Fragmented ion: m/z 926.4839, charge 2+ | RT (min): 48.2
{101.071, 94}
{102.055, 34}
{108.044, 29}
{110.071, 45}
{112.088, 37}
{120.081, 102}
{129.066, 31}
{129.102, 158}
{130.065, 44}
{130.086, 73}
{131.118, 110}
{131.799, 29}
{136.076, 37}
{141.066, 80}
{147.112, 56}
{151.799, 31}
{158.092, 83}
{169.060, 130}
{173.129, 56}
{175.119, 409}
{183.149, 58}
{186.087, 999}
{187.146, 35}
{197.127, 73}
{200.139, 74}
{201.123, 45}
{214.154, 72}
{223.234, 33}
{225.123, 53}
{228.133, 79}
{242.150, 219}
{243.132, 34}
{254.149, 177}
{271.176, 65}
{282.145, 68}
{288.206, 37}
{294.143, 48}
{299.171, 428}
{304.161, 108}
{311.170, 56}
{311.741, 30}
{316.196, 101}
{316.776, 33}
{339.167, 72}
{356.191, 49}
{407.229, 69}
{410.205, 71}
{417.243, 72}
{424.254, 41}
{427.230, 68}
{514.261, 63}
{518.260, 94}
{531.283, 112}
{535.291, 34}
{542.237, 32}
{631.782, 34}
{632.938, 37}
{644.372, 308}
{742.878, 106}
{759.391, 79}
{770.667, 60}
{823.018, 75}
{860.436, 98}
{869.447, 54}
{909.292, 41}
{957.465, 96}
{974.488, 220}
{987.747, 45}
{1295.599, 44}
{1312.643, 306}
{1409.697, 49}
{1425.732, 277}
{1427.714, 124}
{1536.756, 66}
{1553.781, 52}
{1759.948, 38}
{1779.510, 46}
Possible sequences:
1. ANLQID(-h2o)QINTDLNLER (85%)
Mods: dehydration on D6 | Formula: C78H130N24O28 | Theoretical neutral mass: 1850.9486 Da | Mass error: +2.5 ppm | Protein match: Myosin-9 (Myh9, Q8VDD5) | Protein's organism: Mus musculus | Order not fixed by the main ion series: A1-N2, D6-I8
Peak annotations: 186.087 [b2], 299.171 [b3], 175.119 [y1], 644.372 [y5], 1312.643 [y11], 1425.732 [y12], 974.488 [y8], 242.150 [int(LQ)], 169.060 [b2-17], 531.283 [y4], 304.161 [y2], 860.436 [y7], 957.465 [y8-17], 101.071 [imm Q], 158.092 [a2], 228.133 [int(NL)], 759.391 [y6], 200.139 [int(NL-28)], 339.167 [int(QID(-h2o))], 417.243 [y3], 214.154 [int(LQ-28)], 410.205 [b4-17], 282.145 [b3-17], 427.230 [b4], 1536.756 [y13-17], 271.176 [a3], 514.261 [y4-17], 225.123 [int(LE-18)], 1553.781 [y13], 356.191 [int(NLQ)], 112.088 [imm R-17], 243.132 [int(LE)], 535.291 [y9-18^2+], 102.055 [imm E]

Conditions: Organism: Mus musculus. The proteins were cleaved with trypsin. Fragmentation was carried out by HCD, with Q Exactive HF as the instrument.